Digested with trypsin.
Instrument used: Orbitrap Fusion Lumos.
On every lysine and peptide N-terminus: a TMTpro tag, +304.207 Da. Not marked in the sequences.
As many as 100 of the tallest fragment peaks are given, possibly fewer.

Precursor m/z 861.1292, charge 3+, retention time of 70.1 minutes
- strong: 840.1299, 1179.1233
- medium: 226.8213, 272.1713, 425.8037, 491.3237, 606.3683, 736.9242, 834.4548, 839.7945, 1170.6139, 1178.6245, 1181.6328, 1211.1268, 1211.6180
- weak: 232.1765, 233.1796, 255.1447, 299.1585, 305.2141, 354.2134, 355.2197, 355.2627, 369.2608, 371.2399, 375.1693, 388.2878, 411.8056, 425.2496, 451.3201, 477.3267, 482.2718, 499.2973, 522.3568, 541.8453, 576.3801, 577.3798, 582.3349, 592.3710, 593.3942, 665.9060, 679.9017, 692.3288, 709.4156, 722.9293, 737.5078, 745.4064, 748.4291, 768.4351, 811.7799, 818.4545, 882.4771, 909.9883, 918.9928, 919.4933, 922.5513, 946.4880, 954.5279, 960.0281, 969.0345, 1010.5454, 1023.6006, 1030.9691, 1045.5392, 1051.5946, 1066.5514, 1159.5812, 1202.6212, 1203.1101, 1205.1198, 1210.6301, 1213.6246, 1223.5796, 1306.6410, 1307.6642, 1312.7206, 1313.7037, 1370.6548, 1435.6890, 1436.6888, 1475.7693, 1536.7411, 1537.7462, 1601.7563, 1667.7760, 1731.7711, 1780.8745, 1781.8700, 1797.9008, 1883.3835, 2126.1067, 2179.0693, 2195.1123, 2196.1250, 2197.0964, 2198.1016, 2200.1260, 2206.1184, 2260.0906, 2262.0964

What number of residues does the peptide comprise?
A total of 16 residues.

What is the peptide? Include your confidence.
KLMTEFNYNSVM(ox)QVPR [0.99]

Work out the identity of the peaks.
m/z 840.1299: precursor-CH4SO+++ isotope
m/z 839.7945: precursor-CH4SO+++
m/z 736.9242: b7++
m/z 606.3683: b5++
m/z 491.3237: b3++
m/z 272.1713: y2
m/z 425.8037: b2++
m/z 882.4771: y8-CH4SO
m/z 679.9017: b6++
m/z 818.4545: b8++
m/z 1159.5812: y10-CH4SO
m/z 768.4351: y7-CH4SO
m/z 909.9883: b10-H2O++
m/z 1045.5392: y9-CH4SO
m/z 369.2608: b1++
m/z 582.3349: y5-CH4SO
m/z 541.8453: b4++
m/z 255.1447: y2-NH3
m/z 919.4933: b10++ isotope
m/z 1781.8700: y15-CH4SO isotope
m/z 1537.7462: y13-CH4SO isotope
m/z 1667.7760: y14-CH4SO
m/z 499.2973: y4
m/z 1536.7411: y13-CH4SO
m/z 1780.8745: y15-CH4SO
m/z 918.9928: b10++
m/z 371.2399: y3
m/z 482.2718: y4-NH3
m/z 1223.5796: y10
m/z 745.4064: y6
m/z 305.2141: tag ion
m/z 1370.6548: y11
m/z 1436.6888: y12-CH4SO isotope
m/z 1435.6890: y12-CH4SO
m/z 1731.7711: y14
m/z 375.1693: internal-VM(ox)Q
m/z 354.2134: y3-NH3